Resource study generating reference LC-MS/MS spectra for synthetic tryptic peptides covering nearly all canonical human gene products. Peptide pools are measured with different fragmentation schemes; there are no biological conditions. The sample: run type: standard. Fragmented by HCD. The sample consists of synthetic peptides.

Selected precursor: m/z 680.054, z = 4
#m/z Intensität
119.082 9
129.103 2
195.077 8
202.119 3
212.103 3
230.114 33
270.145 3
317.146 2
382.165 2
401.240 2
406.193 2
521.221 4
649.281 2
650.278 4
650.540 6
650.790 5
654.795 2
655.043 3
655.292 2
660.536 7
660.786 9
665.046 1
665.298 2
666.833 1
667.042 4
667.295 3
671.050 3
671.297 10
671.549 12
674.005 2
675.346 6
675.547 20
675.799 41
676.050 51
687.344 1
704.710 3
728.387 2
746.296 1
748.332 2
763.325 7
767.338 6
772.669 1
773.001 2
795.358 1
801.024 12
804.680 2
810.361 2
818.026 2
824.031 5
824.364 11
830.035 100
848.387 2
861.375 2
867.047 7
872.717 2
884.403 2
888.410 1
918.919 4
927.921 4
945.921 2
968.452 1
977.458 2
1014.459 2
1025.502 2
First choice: TQSTGNTHDC(cam)NQYGKDFLTLC(cam)EK
Confidence: 90%
Formula: C112H173N33O42S2 | Monoisotopic mass: 2716.1857 Da | Backbone bonds with an ion: 10 of 22 | Stretches of unproven order: N6-T7, C10-Q12, Y13-K15, D16-K23
Fragment ions:
| m/z | ion |
|---|---|
| 1025.502 | y8 |
| 687.344 | y11++ +YGK |
| 888.410 | y14++ +C(cam)NQ |
| 945.921 | y15++ +D |
| 1014.459 | y16++ +H |
| 748.332 | y18+++ +NT |
| 767.338 | y19+++ +G |
| 801.024 | y20+++ +T |
| 830.035 | y21+++ +S |
| 872.717 | y22+++ +Q |
| 654.795 | y22++++ |
| 230.114 | b2 +TQ |
| 317.146 | b3 +S |
| 129.103 | y1-H2O |
| 212.103 | b2-H2O |
| 202.119 | a2 |
| 675.547 | prec-H2O++++ |
| 675.799 | prec-NH3++++ |
| 655.043 | y22++++ iso1 |
| 655.292 | y22++++ iso2 |
| 676.050 | prec-NH3++++ iso1 |